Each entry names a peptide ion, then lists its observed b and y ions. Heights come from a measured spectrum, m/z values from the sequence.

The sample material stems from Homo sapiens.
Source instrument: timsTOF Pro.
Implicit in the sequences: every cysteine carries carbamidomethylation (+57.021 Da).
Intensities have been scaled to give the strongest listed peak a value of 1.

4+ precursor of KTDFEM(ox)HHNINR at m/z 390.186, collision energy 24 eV
(289.162 0.505) = y2
(395.707 0.484) = y6++
(402.246 0.905) = y3
(492.245 0.221) = b4
(516.289 0.926) = y4
(607.280 0.442) = y9++
(653.348 1.000) = y5
(790.407 0.253) = y6

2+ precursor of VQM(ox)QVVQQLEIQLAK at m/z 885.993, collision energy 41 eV
(228.134 0.145) = b2
(331.234 1.000) = y3
(375.170 0.834) = b3
(459.293 0.545) = y4
(503.228 0.607) = b4
(572.377 0.793) = y5
(602.297 0.924) = b5
(701.365 0.614) = b6
(701.419 0.379) = y6
(814.503 0.490) = y7
(829.424 0.414) = b7
(942.562 0.200) = y8
(957.482 0.317) = b8
(1070.566 0.283) = b9
(1070.620 0.538) = y9
(1169.689 0.379) = y10
(1199.609 0.255) = b10
(1268.757 0.221) = y11
(1312.693 0.069) = b11
(1396.816 0.179) = y12

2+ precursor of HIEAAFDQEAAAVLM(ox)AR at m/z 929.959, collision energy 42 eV
(251.150 1.000) = b2
(393.191 0.511) = y3
(451.230 0.489) = b4
(506.276 0.443) = y4
(522.267 0.136) = b5
(669.336 0.591) = b6
(676.381 0.625) = y6
(747.418 0.602) = y7
(784.362 0.398) = b7
(818.455 0.250) = y8
(947.498 0.239) = y9
(1041.464 0.477) = b9
(1075.556 0.511) = y10
(1112.501 0.807) = b10
(1183.538 0.670) = b11
(1190.583 0.386) = y11
(1254.575 0.557) = b12
(1337.652 0.386) = y12
(1408.689 0.239) = y13
(1479.726 0.432) = y14
(1608.769 0.136) = y15